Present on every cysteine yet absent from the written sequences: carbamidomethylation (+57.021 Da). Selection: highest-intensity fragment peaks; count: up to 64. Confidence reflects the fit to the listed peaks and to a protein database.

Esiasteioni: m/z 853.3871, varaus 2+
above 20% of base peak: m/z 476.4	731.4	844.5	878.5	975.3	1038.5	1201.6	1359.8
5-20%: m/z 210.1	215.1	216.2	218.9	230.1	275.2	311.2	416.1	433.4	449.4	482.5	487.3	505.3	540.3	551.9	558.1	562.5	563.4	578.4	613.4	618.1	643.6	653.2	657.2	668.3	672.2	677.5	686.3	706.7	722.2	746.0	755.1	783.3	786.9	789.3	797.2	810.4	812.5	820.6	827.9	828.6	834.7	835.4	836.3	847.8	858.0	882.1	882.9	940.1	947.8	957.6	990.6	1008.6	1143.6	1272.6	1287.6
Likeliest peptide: KSMSAYCFPASGGSGAK
Estimated confidence: 99%
PTMs: only the fixed ones
Elemental formula: C72H112N20O24S2
Precursor mass error: -0.2 ppm
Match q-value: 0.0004
From protein: Calcium-transporting ATPase (sca-1, G5EEK8)
Measured neutral mass: 1704.760 Da
Peak assignments: b2 = 216.2, y3 = 275.2, y6 = 476.4, b5-18 = 487.3, b5 = 505.3, y7 = 563.4, b6 = 668.3, y9 = 731.4, y15^2 = 746.0, b7-18 = 810.4, prec-18^2 = 844.5, y10 = 878.5, b8 = 975.3, y11 = 1038.5, b10 = 1143.6, y12 = 1201.6, y13 = 1272.6, b12 = 1287.6, y14 = 1359.8

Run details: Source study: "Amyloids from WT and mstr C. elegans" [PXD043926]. Species of origin: Caenorhabditis elegans. Recorded for this sample: strain: N2; genotype: wild type; material: whole worms; time: young adult; extract: amyloid enrichment (water-recovered, NaCl-precipitated insoluble fraction). The digest was prepared with trypsin. Mass spectrometer: Orbitrap Fusion Lumos. Fragmentation method: HCD. Fragment m/z values are accurate only to about 0.5.